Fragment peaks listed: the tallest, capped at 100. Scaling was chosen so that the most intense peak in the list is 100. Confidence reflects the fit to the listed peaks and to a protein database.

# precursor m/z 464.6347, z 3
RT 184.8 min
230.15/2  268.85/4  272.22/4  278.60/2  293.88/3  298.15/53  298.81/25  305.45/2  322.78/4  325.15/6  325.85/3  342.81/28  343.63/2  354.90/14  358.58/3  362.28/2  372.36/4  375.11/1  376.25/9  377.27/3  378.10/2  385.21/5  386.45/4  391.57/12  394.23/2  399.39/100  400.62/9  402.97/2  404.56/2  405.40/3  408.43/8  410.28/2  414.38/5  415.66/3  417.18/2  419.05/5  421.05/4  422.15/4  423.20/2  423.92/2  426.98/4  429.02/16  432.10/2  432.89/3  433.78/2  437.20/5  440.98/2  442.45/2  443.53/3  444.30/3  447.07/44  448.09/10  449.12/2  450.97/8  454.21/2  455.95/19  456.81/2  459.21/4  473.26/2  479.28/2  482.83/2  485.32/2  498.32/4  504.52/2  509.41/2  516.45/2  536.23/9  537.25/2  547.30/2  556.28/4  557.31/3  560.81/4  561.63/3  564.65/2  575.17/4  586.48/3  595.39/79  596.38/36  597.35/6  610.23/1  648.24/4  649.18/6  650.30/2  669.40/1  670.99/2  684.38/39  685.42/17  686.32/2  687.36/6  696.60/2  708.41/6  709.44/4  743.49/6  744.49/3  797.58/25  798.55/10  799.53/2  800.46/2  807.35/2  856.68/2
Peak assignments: {"399.39": "b6 2+", "595.39": "y5", "298.15": "y5 2+", "684.38": "b5", "596.38": "y5 isotope", "342.81": "b5 2+", "797.58": "b6", "685.42": "b5 isotope", "354.90": "y6 2+", "798.55": "b6 isotope", "708.41": "y6", "385.21": "y3", "414.38": "b2", "498.32": "y4", "556.28": "b4", "709.44": "y6 isotope", "272.22": "y2", "485.32": "b3"}
Proposed peptides: {"(tmt)-ALAAQLPLIPR": "99%"}
PTMs: a TMT 6/10/11-plex tag on the N-terminus
Formula: C62[13C]4H115N16[15N]O15
Error: -2.9 ppm
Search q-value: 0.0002
Source protein: Oxaloacetate tautomerase Fahd2a, mitochondrial (Fahd2a, B2RYW9)
Neutral mass: 1390.882 Da

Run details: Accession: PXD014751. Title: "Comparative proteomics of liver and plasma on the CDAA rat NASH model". The sample originates from Rattus norvegicus. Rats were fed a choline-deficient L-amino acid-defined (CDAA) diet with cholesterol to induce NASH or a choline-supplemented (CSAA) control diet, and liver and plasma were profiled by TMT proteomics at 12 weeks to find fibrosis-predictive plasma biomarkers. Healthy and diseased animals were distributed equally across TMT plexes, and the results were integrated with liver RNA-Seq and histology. Sample details: strain: Han Wistar (RjHan:WI); time: 12 weeks on diet; diet: CDAA and CSAA animals mixed in one TMT plex. The proteins were cleaved with trypsin. The instrument was Orbitrap Fusion Lumos, and the fragmentation method was CID. Low-resolution MS/MS; allow 0.5 m/z on fragment masses.